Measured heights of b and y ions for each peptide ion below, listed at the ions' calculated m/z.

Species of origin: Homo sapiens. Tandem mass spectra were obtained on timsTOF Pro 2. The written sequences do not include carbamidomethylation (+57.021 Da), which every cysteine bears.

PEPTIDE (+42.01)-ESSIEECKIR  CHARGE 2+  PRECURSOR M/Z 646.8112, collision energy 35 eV
(346.12, 83) b3
(416.30, 100) y3
(705.37, 40) y5
(834.41, 78) y6
(947.50, 23) y7
(1034.53, 5) y8

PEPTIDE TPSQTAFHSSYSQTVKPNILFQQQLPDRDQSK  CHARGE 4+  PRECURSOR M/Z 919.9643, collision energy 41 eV
(477.23, 87) y4
(515.25, 43) b5
(586.28, 100) b6
(604.27, 71) b11^2
(733.35, 81) b7
(845.41, 52) y7
(875.92, 75) b16^2
(957.44, 64) b9
(958.50, 48) y8
(964.01, 95) y16^2
(1086.55, 77) y9
(1235.66, 97) y21^2

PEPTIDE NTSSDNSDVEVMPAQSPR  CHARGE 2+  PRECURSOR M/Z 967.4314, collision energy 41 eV
(359.20, 94) y3
(558.30, 6) y5
(655.35, 100) y6
(706.26, 41) b7
(786.39, 72) y7
(821.29, 85) b8
(885.46, 73) y8
(920.36, 62) b9
(1014.50, 44) y9
(1049.40, 67) b10
(1113.57, 43) y10
(1148.47, 53) b11
(1228.60, 7) y11
(1279.51, 48) b12
(1315.63, 41) y12
(1544.70, 49) y14

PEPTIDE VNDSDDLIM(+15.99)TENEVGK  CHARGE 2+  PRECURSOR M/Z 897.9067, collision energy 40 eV
(329.15, 32) b3
(416.18, 57) b4
(432.25, 51) y4
(531.20, 73) b5
(546.29, 83) y5
(646.23, 48) b6
(675.33, 48) y6
(759.32, 94) b7
(776.38, 28) y7
(872.40, 53) b8
(923.41, 100) y8
(1019.43, 38) b9
(1036.50, 52) y9
(1149.58, 59) y10
(1264.61, 33) y11
(1379.64, 20) y12

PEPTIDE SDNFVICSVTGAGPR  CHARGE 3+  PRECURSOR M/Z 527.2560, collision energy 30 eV
(279.65, 51) y6^2
(457.25, 68) y5
(464.18, 100) b4
(558.30, 67) y6
(563.25, 40) b5
(632.33, 34) y12^2
(744.40, 25) y8
(904.43, 34) y9
(923.39, 50) b8

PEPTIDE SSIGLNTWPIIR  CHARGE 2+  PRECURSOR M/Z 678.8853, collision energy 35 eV
(401.29, 100) y3
(498.34, 78) y4
(572.30, 41) b6
(673.35, 47) b7
(684.42, 53) y5
(785.47, 62) y6
(859.43, 44) b8
(899.51, 45) y7
(1012.59, 40) y8
(1069.62, 39) y9

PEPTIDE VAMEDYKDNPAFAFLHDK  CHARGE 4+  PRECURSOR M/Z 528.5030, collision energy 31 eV
(262.14, 72) y2
(302.15, 45) b3
(330.18, 65) y5^2
(365.70, 84) y6^2
(399.20, 100) y3
(431.20, 65) b4
(439.23, 85) y7^2
(512.28, 39) y4
(533.73, 56) b9^2
(546.22, 26) b5
(582.26, 58) b10^2
(637.81, 82) y11^2
(659.35, 60) y5
(730.39, 69) y6
(783.39, 62) y13^2
(840.90, 63) y14^2
(877.46, 84) y7
(905.43, 65) y15^2
(948.49, 30) y8
(1045.55, 66) y9
(1066.45, 21) b9
(1159.59, 24) y10
(1234.54, 29) b11
(1402.71, 23) y12

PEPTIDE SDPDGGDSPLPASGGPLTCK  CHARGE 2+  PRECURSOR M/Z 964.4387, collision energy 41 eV
(307.14, 86) y2
(408.19, 61) y3
(472.17, 62) b5
(529.19, 97) b6
(618.33, 68) y5
(644.22, 54) b7
(675.35, 58) y6
(731.25, 51) b8
(732.37, 70) y7
(819.40, 100) y8
(828.30, 61) b9
(890.44, 75) y9
(941.38, 67) b10
(987.49, 54) y10
(1100.58, 60) y11
(1109.47, 52) b12
(1197.63, 42) y12

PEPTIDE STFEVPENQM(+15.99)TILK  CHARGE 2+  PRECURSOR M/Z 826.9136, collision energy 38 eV
(336.16, 58) b3
(373.28, 30) y3
(465.20, 100) b4
(564.27, 68) b5
(621.36, 3) y5
(661.32, 26) b6
(749.42, 38) y6
(790.36, 29) b7
(863.47, 31) y7
(992.51, 34) y8
(1032.46, 33) b9
(1089.56, 72) y9
(1179.50, 16) b10
(1188.63, 27) y10
(1317.67, 34) y11
(1393.63, 16) b12

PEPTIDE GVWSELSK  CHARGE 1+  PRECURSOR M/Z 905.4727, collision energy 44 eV
(347.23, 72) y3
(430.21, 100) b4
(476.27, 43) y4
(559.25, 85) b5
(672.34, 75) b6
(749.38, 66) y6
(759.37, 47) b7